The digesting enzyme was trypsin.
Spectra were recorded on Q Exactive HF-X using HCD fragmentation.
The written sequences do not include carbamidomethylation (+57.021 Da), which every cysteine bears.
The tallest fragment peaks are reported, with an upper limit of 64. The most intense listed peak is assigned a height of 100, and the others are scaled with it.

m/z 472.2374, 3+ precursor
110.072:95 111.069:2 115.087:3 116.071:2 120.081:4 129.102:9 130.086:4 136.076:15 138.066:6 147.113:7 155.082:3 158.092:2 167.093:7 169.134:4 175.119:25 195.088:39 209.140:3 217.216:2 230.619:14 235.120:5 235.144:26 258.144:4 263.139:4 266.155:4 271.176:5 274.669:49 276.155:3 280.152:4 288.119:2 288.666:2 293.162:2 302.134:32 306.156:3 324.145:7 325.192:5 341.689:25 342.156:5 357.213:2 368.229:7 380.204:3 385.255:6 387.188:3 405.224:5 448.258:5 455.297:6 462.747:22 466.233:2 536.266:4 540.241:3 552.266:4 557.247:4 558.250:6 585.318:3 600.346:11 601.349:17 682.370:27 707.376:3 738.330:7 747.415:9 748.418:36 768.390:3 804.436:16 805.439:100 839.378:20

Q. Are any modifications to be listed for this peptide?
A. The answer is no.

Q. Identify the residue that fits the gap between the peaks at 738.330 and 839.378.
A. A residue mass of 101.048, that of threonine (T), matches the observed gap of 101.048.

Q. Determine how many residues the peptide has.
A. Length: 12 residues.

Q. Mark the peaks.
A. Imm-H (110.072), Imm-F (120.081), y1-H2O (129.102), y1-NH3 (130.086), y1 (147.113), b4-NH3²⁺ (230.619), y2-H2O (258.144), y2 (276.155), b5-NH3²⁺ (280.152), int TGE (288.119), b5²⁺ (288.666), b3 (380.204), y3-H2O (387.188), precursor-H2O³⁺ (466.233), y4 (552.266), y6 (738.330), y7 (839.378)

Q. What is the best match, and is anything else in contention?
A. HKNPVTGEFEEK [very high, 99%]

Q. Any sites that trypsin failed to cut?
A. 1 skipped, after K2.